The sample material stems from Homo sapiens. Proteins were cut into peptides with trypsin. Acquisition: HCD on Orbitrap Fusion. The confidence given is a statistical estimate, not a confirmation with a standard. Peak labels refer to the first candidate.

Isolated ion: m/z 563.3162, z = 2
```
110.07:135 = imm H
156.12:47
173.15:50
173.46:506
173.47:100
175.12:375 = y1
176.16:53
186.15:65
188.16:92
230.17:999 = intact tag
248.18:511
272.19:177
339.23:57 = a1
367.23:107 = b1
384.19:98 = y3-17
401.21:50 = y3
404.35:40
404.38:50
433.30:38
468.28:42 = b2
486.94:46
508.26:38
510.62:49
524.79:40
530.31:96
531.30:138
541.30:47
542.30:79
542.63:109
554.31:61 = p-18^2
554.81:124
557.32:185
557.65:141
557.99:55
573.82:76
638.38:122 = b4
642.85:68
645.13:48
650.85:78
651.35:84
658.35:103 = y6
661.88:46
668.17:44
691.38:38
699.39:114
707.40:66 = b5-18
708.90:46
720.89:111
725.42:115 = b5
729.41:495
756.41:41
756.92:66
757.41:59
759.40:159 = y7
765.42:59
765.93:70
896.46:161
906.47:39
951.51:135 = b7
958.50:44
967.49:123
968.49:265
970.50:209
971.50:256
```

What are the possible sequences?
(tmt)-HTGISPER
Confidence in the match: good

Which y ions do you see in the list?
y1, y3, y6 and y7.

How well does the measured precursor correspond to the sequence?
Calculated m/z: 563.3143; error: +3.3 ppm.